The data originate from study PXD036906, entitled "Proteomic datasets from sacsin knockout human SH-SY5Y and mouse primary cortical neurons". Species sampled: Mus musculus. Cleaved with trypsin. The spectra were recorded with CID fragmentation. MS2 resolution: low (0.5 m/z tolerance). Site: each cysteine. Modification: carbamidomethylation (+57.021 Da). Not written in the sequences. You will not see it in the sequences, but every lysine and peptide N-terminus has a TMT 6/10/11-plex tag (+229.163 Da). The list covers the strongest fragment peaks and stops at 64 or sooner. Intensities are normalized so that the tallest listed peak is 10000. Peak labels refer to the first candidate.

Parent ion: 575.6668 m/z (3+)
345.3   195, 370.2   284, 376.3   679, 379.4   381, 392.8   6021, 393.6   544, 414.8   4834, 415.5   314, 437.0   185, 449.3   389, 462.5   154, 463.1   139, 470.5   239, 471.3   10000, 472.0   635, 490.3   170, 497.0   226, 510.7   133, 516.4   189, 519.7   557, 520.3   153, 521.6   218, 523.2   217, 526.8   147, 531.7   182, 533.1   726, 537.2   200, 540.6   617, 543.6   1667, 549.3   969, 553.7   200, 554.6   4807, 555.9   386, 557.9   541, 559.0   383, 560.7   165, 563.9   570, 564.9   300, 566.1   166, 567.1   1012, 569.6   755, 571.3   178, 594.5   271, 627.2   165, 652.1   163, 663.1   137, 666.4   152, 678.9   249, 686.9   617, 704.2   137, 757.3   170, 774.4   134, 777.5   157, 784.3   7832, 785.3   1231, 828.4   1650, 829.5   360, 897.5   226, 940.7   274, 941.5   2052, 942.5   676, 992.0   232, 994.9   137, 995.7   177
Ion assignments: 784.3 [y7]; 392.8 [y7²⁺]; 897.5 [y8 +L]; 449.3 [y8²⁺]; 828.4 [b6]; 414.8 [b6²⁺]; 941.5 [b7 +L]; 471.3 [b7²⁺]; 519.7 [b8²⁺ +P]; 785.3 [y7 13C]; 829.5 [b6 13C]; 942.5 [b7 13C]
Candidate: LAQSQALPPSSLQR
ID confidence: high, 90%
Other contenders: none close
Modifications: only the fixed ones
Calculated mass: 1723.9784 Da
Intensity explained: 62%
Cleavages seen: 3 of 13
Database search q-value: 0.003
Taxon: Mus musculus
Observed mass: 1723.979 Da
Residues whose order the peaks leave open: L1-A6, P9-R14